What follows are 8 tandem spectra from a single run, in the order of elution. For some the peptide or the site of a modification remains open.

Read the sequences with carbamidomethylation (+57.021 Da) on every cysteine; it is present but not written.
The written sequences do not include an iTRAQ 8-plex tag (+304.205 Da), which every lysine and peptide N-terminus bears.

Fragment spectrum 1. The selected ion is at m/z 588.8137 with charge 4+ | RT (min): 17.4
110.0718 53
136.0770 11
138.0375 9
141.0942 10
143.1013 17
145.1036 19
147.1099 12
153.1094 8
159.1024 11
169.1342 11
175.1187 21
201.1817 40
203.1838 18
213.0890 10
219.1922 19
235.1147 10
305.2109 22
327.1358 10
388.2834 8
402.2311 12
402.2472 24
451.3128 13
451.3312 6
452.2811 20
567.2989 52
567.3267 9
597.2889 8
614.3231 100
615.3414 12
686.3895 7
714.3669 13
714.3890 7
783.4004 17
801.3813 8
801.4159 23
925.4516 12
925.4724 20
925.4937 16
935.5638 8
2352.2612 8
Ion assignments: {"y1": 175.12, "y3": 402.25, "y5": 614.32, "y8": 925.47, "b1": 452.28, "b2": 567.30, "b3": 714.37, "b4": 801.42, "b7++": 714.39, "y5-NH3": 597.29, "b4-H2O": 783.40, "a3": 686.39, "p": 2352.26, "Imm-H": 110.07, "whole tag": 305.21}
Possible sequences:
#1 FDFSHGKPVDPDNLR	99%

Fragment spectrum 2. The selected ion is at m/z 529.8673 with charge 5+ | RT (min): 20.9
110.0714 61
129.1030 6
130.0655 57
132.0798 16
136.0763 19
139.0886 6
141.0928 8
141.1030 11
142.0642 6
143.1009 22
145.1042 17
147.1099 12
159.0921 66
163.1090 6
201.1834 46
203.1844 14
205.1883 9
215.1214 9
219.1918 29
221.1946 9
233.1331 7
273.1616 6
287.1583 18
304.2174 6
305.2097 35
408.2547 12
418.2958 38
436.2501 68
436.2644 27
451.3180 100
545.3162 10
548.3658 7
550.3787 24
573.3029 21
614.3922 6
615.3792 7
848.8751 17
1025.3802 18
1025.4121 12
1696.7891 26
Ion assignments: {"y1": 451.32, "y2": 550.38, "b1": 436.25, "b2": 573.30, "b2++": 287.16, "b11": 1696.79, "b11++": 848.88, "a1": 408.25, "a2": 545.32, "Imm-H": 110.07, "Imm-Y": 136.08, "Imm-W": 159.09, "whole tag": 305.21}
Possible sequences:
#1 MHVTMDRYENDWNVVK	90%

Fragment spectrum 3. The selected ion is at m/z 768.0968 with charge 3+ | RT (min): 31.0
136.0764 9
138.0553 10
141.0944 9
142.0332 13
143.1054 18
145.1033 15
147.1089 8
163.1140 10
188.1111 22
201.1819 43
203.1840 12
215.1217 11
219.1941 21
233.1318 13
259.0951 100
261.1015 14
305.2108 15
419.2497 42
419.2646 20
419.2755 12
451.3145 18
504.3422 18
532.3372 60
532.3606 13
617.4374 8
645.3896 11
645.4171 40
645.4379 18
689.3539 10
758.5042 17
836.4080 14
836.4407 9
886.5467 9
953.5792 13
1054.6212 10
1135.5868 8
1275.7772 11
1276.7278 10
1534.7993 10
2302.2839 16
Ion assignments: {"y7": 689.35, "y8": 836.44, "y11": 1135.59, "b3": 953.58, "b4": 1054.62, "p": 2302.28, "whole tag": 305.21}
Possible sequences:
#1 KTDTLIADFGESAIGR	90%

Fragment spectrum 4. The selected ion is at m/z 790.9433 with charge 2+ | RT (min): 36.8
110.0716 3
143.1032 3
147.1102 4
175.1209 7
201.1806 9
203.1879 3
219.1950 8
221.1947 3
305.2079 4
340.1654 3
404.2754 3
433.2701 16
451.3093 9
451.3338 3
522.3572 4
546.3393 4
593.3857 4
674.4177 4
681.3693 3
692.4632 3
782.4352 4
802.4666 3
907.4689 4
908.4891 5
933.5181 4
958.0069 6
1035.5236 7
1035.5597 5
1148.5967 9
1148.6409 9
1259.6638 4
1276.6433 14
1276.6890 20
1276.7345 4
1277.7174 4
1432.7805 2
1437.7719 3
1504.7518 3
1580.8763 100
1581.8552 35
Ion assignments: {"y1": 175.12, "y7": 907.47, "y8": 1035.52, "y9": 1148.64, "b1": 433.27, "b3": 674.42, "b4": 802.47, "b5": 933.52, "b8-NH3": 1276.64, "p-NH3++": 782.44}
Possible sequences:
#1 QIQQMVNFIR	99%

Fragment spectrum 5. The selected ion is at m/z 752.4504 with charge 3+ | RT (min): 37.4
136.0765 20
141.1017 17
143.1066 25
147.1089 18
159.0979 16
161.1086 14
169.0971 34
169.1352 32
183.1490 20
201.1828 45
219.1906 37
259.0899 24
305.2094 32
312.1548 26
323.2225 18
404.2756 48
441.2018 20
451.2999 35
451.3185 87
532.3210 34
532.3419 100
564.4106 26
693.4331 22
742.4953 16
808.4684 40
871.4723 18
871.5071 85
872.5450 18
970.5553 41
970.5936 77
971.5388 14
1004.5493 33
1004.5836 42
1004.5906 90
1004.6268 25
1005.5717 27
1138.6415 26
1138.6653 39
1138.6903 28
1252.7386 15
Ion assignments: {"y1": 451.32, "y2": 564.41, "y3": 693.43, "y4": 808.47, "y6": 1004.59, "b1": 404.28, "b2": 532.34, "b5": 871.51, "b6": 970.59, "b8": 1138.67, "internal-PA-CO": 141.10, "internal-PA": 169.10, "internal-PVD": 312.15, "whole tag": 305.21}
Possible sequences:
#1 VQPIEVPAIPVDELK	99%

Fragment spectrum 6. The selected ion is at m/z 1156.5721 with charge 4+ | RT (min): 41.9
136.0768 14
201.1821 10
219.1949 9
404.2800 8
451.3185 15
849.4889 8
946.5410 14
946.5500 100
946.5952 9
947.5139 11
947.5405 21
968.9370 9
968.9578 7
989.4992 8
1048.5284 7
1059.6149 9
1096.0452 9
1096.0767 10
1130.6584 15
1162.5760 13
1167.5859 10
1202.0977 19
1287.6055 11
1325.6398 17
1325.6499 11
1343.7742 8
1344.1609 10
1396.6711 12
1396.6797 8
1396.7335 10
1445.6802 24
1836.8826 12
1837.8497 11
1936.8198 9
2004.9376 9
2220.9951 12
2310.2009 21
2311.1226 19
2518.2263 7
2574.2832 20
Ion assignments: {"y20++": 1096.05, "y22++": 1202.10, "y24": 2574.28, "y24++": 1287.61, "y25++": 1344.16, "b7": 1167.59, "b9": 1445.68, "b13++": 968.94, "b16": 2221.00, "Imm-Y": 136.08}
Possible sequences:
#1 EADRIYDYDVYNDLGNPDVDNSLARPILGGSSEYPYPR	60%
Probably mixed in: VESIDEANYAYNYSVVGGVALPPTAEK (3+, m/z 1155.62): y5 849.49, y6 946.54, y8 1130.66, b8 1162.58, b9 1325.64, y11 1343.77, b10 1396.68

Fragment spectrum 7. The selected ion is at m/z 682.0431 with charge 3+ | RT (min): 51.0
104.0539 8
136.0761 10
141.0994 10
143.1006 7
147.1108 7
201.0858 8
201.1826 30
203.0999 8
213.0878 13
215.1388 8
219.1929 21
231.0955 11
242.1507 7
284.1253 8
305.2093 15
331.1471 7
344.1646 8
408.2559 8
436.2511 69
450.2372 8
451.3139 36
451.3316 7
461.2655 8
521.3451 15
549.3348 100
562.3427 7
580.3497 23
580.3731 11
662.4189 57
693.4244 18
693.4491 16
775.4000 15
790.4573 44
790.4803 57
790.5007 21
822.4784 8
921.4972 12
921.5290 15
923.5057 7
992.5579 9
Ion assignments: {"y1": 451.31, "y2": 580.35, "y3": 693.45, "y4": 822.48, "b1": 436.25, "b2": 549.33, "b3": 662.42, "b4": 790.48, "b5": 921.53, "b6": 992.56, "y2-H2O": 562.34, "a1": 408.26, "a2": 521.35, "internal-AE": 201.09, "internal-ET-CO": 203.10, "internal-ET-H2O": 213.09, "internal-ET": 231.10, "internal-IQ": 242.15, "Imm-M": 104.05, "whole tag": 305.21}
Possible sequences:
#1 MLIQMAETELEK	99%

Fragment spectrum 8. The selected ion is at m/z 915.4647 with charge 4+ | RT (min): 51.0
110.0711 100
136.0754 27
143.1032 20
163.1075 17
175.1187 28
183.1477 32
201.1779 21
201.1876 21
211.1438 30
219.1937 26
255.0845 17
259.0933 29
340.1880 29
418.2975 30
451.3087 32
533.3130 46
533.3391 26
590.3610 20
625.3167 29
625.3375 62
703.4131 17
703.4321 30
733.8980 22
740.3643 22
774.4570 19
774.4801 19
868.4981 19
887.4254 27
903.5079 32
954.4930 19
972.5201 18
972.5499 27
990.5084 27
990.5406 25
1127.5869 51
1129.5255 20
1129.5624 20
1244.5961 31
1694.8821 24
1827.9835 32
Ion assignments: {"y1": 175.12, "y5": 625.34, "y6": 740.36, "y7": 887.43, "y9": 1129.56, "y10": 1244.60, "b1": 418.30, "b2": 533.31, "b4": 703.43, "b5": 774.46, "b6": 903.51, "b7": 990.54, "b8": 1127.59, "b11++": 733.90, "b13": 1694.88, "b15++": 954.49, "b7-H2O": 972.52, "internal-PI-CO": 183.15, "internal-PI": 211.14, "internal-PIE": 340.19, "Imm-H": 110.07, "Imm-Y": 136.08}
Possible sequences:
#1 LDGLAESHPIEVEVNHAGEIDEIFDSISYR	99%

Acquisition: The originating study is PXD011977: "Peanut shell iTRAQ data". Sample organism: Arachis hypogaea. Recorded for this sample: run type: fraction series; material: shell; extract: high-pH reversed-phase peptide fraction; itraq channels: mixed treatment conditions. Proteins were cut into peptides with trypsin. The mass spectrometer was TripleTOF 5600.